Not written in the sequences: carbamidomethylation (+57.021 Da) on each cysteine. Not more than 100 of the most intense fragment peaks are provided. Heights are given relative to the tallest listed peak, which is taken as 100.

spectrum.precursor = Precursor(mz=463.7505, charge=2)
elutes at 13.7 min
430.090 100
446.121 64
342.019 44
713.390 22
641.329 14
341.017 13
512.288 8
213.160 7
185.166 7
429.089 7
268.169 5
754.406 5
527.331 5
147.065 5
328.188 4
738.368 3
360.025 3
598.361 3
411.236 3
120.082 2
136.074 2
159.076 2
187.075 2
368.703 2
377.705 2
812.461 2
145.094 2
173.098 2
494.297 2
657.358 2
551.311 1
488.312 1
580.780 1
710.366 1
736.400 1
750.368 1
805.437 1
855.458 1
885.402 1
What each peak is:
411.236 y4
512.288 y5
641.329 y6
754.406 y7
377.705 y7^2
855.458 y8
736.400 y7-H2O
368.703 y7-H2O^2
268.169 b3-H2O
145.094 a2
Candidate: ATLETVVGH, probability 90%
Theoretical neutral mass: 925.4869 Da; Precursor mass error: -0.5 ppm; Share of listed intensity explained: 12%; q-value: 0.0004; Measured neutral mass: 925.486 Da; Order not shown by the fragments: V6-H9

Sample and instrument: Sample conditions: organism: Schwanniomyces etchellsii; strain: CECT 11406; material: yeast cells. Proteins were proteolysed with trypsin. Instrument: TripleTOF 6600+.